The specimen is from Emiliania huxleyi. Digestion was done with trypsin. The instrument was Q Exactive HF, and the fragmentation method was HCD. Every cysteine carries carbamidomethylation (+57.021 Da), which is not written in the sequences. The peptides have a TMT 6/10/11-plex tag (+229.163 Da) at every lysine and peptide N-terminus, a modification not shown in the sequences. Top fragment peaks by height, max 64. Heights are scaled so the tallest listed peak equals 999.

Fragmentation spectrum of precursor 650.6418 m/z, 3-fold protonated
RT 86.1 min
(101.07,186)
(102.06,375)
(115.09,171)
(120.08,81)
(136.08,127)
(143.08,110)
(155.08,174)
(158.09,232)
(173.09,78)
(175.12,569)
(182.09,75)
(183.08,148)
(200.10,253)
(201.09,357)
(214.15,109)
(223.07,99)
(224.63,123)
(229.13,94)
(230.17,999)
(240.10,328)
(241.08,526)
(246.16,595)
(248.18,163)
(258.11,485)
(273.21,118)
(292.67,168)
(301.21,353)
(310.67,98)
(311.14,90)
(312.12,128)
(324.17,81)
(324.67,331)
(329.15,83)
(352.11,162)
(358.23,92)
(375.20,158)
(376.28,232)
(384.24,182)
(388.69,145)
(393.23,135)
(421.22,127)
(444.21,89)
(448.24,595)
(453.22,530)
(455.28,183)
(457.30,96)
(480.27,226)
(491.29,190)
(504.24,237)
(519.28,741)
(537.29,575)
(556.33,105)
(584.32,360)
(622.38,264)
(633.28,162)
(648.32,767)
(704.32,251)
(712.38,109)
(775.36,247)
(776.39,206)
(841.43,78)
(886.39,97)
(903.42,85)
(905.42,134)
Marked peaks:
m/z 175.12: y1 +R
m/z 246.16: y2 +A
m/z 375.20: y3 +E
m/z 504.24: y4 +E
m/z 633.28: y5 +E
m/z 704.32: y6 +A
m/z 775.36: y7 +A
m/z 903.42: y8 +Q
m/z 301.21: b1 +A
m/z 448.24: b2 +M(ox)
m/z 519.28: b3 +A
m/z 648.32: b4 +E
m/z 776.39: b5 +Q
m/z 905.42: b6 +E
m/z 158.09: y1-NH3
m/z 229.13: y2-NH3
m/z 886.39: y8-NH3
m/z 384.24: b2-CH4SO
m/z 455.28: b3-CH4SO
m/z 584.32: b4-CH4SO
m/z 712.38: b5-CH4SO
m/z 841.43: b6-CH4SO
m/z 273.21: a1
m/z 491.29: a3
m/z 311.14: internal-AEQ-H2O
m/z 329.15: internal-AEQ
m/z 101.07: Q immonium
m/z 102.06: E immonium
m/z 230.17: tag ion
Potential peptides:
1) AM(ox)AEQEAAQAAEEEAR	99%
Molecular formula: C75[13C]4H129N22[15N]O32S; Calculated mass: 1948.8999 Da; Matched intensity: 55%; Cleavages seen: 14 of 15; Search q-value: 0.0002